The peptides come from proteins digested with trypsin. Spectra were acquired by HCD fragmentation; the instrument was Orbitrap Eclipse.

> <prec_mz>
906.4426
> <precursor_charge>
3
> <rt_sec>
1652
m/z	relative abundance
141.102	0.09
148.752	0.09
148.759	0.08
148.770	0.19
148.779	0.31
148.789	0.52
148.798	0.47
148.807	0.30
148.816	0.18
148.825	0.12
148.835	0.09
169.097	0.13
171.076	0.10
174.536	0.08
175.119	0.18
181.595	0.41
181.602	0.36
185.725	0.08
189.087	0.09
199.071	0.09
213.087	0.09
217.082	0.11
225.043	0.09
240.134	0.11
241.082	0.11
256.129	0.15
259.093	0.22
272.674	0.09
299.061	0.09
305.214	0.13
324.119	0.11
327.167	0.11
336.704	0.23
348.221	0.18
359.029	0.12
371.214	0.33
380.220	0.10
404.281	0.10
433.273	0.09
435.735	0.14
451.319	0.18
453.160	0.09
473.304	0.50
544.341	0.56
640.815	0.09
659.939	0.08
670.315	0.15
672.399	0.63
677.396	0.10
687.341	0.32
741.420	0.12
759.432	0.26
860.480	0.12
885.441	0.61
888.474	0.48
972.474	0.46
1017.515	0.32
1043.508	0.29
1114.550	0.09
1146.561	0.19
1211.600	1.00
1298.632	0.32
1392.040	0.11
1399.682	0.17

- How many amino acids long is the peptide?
  24 amino acid residues.

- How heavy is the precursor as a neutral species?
  The expression (m/z − 1.00728) × 3 evaluates to 2716.306 Da.

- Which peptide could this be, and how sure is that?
    [TMTpro]-PAAQSEEETATSPAASPTPQSAER (99%)

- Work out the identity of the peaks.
  y12 (1211.600), b4 (672.399), y8 (885.441), b3 (544.341), b2 (473.304), b6 (888.474), y9 (972.474), y13 (1298.632), b7 (1017.515), y6 (687.341), y10 (1043.508), b5 (759.432), internal-EE (259.093), b8 (1146.561), y1 (175.119), y14 (1399.682), internal-SPA (256.129), y6-NH3 (670.315), intact tag (305.214), internal-PA (169.097), b5-H2O (741.420), a6 (860.480), internal-EE-H2O (241.082), internal-TPQ (327.167), internal-SE (217.082), internal-PAA (240.134), internal-TS-H2O (171.076), internal-PA-CO (141.102), internal-TS (189.087), y13-H2O²⁺ (640.815), internal-SE-H2O (199.071), y11 (1114.550)

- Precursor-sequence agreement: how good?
  Calculated m/z: 906.4444; error: -1.9 ppm.